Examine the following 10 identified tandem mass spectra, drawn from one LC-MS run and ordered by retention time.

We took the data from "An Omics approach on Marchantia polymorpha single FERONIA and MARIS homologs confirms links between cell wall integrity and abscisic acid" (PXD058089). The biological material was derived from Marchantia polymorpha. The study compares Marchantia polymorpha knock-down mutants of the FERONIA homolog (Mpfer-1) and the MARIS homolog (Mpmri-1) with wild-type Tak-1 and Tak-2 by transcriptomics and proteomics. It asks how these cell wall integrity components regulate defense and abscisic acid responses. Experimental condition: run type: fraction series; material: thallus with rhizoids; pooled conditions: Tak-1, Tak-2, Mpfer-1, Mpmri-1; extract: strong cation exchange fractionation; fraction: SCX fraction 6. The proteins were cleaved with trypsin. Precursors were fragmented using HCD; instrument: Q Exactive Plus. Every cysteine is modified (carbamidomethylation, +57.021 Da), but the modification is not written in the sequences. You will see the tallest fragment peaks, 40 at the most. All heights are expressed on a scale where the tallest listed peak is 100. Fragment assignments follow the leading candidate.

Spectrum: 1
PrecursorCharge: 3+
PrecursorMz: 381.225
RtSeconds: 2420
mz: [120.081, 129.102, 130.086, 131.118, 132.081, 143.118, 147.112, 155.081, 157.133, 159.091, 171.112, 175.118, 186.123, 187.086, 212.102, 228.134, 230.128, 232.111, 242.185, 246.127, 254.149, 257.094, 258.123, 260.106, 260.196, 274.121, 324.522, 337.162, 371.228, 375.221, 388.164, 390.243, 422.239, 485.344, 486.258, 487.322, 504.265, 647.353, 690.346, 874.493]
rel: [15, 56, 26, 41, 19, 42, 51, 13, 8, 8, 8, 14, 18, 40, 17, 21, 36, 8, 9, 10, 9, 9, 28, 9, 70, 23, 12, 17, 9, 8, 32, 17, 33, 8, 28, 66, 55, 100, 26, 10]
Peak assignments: y1 (147.112), y8 (874.493), y9+++ (324.522), b2 (171.112), y1-H2O (129.102), y1-NH3 (130.086), a2 (143.118), p-H2O+++ (375.221)
Possible sequences: {"GIPSDVGQLKK": "90%"}

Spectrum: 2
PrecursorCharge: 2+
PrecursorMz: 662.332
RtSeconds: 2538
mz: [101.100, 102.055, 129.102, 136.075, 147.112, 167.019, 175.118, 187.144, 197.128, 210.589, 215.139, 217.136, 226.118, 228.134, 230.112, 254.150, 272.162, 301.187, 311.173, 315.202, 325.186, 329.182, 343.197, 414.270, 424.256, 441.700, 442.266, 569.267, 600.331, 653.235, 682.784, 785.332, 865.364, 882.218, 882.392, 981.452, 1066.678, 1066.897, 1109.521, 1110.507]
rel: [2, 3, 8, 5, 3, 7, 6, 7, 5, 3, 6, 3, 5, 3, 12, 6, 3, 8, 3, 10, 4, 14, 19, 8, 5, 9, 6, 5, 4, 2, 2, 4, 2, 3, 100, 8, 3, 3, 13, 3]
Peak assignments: y1 (175.118), y5 (569.267), y8 (882.392), y8++ (441.700), y9 (981.452), y11 (1109.521), b2 (215.139), b3 (272.162), b4 (343.197), b5 (442.266), y8-NH3 (865.364), b2-H2O (197.128), b3-H2O (254.150), b4-H2O (325.186), b5-H2O (424.256), a2 (187.144), a4 (315.202), a5 (414.270), int. GAV (228.134), int. TGA (230.112), int. TGAV (329.182), immonium E (102.055), immonium Y (136.075)
Possible sequences: {"LTGAVPSEYGSSR": "99%"}

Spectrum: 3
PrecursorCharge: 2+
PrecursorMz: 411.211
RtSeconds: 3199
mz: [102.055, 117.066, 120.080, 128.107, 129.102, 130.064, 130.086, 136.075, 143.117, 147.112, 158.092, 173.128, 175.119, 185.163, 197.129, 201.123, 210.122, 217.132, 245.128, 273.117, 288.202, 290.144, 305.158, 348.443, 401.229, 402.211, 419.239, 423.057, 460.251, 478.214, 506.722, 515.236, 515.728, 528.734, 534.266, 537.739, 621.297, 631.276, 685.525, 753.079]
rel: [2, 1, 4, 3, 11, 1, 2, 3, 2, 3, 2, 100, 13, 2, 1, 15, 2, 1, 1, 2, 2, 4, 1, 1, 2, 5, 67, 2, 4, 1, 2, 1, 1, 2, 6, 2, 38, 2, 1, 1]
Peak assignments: y1 (175.119), y3 (419.239), y4 (534.266), y5 (621.297), b2 (201.123), y1-NH3 (158.092), y2-NH3 (305.158), y3-H2O (401.229), a2 (173.128), int. PF-CO (217.132), int. PF (245.128), immonium F (120.080)
Possible sequences: {"SLSDPFR": "95%"}

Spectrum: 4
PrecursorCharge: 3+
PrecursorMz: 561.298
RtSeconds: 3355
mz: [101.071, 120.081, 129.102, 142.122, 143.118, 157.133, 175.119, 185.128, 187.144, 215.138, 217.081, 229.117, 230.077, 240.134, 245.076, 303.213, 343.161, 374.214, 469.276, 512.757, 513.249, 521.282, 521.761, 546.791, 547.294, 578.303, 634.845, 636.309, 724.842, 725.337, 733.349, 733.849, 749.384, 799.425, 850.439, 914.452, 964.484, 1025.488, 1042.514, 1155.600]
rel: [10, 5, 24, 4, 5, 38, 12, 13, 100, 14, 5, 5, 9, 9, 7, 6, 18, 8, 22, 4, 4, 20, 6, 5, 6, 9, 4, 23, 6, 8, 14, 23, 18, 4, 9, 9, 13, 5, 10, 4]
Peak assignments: y4 (469.276), y7 (799.425), y8 (914.452), y9 (1042.514), y9++ (521.761), y10 (1155.600), y10++ (578.303), y11++ (634.845), y13++ (749.384), b2 (185.128), y1-H2O (129.102), y9-NH3 (1025.488), y9-H2O++ (512.757), y9-NH3++ (513.249), a2 (157.133), int. LND (343.161), immonium Q (101.071)
Possible sequences: {"ALNDLIQDDSKPPQK": "99%"}

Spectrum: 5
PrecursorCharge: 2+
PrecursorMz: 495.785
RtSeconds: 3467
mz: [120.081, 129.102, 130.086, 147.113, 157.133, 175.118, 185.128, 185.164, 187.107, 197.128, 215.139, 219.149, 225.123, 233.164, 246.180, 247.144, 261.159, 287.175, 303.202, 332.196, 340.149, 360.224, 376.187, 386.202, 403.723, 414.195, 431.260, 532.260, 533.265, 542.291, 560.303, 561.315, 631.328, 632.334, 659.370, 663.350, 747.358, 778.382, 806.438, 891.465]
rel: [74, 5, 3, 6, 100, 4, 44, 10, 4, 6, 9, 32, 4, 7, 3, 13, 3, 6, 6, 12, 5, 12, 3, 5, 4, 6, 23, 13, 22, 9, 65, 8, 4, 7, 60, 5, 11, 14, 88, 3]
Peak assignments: y1 (147.113), y2 (246.180), y3 (303.202), y4 (360.224), y7 (659.370), y8 (806.438), y8++ (403.723), b2 (185.128), b3 (332.196), b4 (431.260), b5 (560.303), y1-H2O (129.102), y1-NH3 (130.086), b5-H2O (542.291), a2 (157.133), int. FV-CO (219.149), int. LF-CO (233.164), int. FV (247.144), int. LF (261.159), int. FVE (376.187), immonium F (120.081)
Possible sequences: {"ALFVEAGGVK": "99%"}

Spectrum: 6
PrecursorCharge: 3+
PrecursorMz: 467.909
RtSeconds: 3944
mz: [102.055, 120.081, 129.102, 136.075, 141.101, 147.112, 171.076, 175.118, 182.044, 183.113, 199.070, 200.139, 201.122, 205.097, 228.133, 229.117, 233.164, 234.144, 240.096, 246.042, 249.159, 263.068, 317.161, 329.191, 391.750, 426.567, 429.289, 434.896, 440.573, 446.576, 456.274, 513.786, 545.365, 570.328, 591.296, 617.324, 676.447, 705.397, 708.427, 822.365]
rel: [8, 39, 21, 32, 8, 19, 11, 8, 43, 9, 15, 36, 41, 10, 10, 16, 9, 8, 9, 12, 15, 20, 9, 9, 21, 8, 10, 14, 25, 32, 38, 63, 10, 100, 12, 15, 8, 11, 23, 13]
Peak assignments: y1 (175.118), y3 (329.191), y7++ (391.750), y8++ (456.274), y9++ (513.786), y10++ (570.328), b2 (263.068), b2-CH4SO (199.070), p-CH4SO+++ (446.576), immonium E (102.055)
Possible sequences: {"DM[Oxidation]LDEALLRPGR": "99%"}

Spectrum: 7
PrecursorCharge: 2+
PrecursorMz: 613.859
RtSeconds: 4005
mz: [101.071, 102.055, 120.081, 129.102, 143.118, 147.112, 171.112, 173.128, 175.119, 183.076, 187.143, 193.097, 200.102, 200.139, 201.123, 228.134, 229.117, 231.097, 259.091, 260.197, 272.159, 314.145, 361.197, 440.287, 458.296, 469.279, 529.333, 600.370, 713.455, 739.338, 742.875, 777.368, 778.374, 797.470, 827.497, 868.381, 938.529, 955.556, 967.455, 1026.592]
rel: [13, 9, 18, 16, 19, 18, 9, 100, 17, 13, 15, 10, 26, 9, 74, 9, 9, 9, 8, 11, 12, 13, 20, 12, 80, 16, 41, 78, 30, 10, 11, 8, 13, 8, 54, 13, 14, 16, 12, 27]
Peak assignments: y1 (147.112), y2 (260.197), y4 (458.296), y5 (529.333), y6 (600.370), y7 (713.455), y8 (827.497), y9 (955.556), y10 (1026.592), b2 (201.123), b3 (272.159), y1-H2O (129.102), y4-H2O (440.287), y9-NH3 (938.529), y9-H2O++ (469.279), a2 (173.128), int. AQ (200.102), int. NL-CO (200.139), int. NL (228.134), int. AQN (314.145), immonium Q (101.071)
Possible sequences: {"SLAQNLAAPTLK": "99%"}

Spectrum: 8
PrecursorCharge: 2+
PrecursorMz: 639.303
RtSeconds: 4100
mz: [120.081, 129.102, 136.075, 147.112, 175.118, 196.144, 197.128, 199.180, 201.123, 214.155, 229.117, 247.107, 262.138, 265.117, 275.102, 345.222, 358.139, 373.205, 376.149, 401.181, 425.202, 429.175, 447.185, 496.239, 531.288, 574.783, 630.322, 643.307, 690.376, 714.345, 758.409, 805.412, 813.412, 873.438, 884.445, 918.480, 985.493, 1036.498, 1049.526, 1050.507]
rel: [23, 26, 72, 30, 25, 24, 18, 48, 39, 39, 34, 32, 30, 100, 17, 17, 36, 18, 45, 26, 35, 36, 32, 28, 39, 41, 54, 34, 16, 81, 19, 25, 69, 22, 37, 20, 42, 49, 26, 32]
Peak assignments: y1 (147.112), y2 (262.138), y3 (425.202), y4 (496.239), y5 (643.307), y6 (714.345), y7 (813.412), y8 (884.445), y9 (985.493), y10++ (574.783), y1-H2O (129.102), b2-H2O (275.102), b3-H2O (376.149), b4-H2O (447.185), a2 (265.117), immonium F (120.081), immonium Y (136.075)
Possible sequences: {"EYTAVAFAYDK": "99%"}
Probably mixed in: QIYDNIADVAR (2+, m/z 639.33): y1 (175.118), y3 (345.222), y5 (531.288), y7 (758.409), y8 (873.438), y9 (1036.498)

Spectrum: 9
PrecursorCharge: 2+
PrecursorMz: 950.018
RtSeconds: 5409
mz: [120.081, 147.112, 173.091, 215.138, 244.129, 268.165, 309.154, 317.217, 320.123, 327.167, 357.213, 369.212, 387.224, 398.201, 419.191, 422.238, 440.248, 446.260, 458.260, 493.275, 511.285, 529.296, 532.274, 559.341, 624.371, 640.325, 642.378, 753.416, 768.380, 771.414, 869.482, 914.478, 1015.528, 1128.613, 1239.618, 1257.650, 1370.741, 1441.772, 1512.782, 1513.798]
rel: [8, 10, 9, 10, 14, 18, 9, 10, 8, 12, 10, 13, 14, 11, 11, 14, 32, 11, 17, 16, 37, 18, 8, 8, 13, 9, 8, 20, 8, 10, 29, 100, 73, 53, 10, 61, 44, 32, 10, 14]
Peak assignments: y1 (147.112), y3 (317.217), y4 (446.260), y5 (559.341), y8 (914.478), y9 (1015.528), y10 (1128.613), y11 (1257.650), y12 (1370.741), y13 (1441.772), b2 (173.091), b4 (387.224), b5 (458.260), b6 (529.296), b7 (642.378), b8 (771.414), b3-H2O (268.165), b4-H2O (369.212), b5-H2O (440.248), b6-H2O (511.285), b7-H2O (624.371), b8-H2O (753.416), int. TI (215.138), int. TAA (244.129), int. ITAA (357.213)
Possible sequences: {"ATITAALELTPEELEGIK": "99%"}

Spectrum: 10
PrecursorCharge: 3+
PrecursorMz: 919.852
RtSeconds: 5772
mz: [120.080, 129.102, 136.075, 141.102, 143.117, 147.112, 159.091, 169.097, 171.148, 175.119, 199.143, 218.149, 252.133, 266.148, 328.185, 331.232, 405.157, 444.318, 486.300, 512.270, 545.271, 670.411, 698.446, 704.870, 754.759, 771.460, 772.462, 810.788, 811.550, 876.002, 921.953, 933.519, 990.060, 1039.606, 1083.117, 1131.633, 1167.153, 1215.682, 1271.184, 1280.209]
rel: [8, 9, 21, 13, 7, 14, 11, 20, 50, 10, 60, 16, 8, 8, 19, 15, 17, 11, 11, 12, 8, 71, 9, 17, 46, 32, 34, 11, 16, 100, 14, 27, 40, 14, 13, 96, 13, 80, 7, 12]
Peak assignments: y1 (175.119), y4 (486.300), y6 (698.446), y7 (811.550), y15++ (876.002), y16++ (933.519), y17++ (990.060), y18++ (1039.606), y19++ (1083.117), y20++ (1131.633), y21++ (1167.153), y22++ (1215.682), y22+++ (810.788), y23++ (1280.209), b2 (199.143), b3 (328.185), y23-H2O++ (1271.184), a2 (171.148), int. PA-CO (141.102), int. PA (169.097), int. PAP (266.148), int. PSVID (512.270)
Possible sequences: {"VVEPAPSVIDPTLRDELDIVIPTIR": "99%"}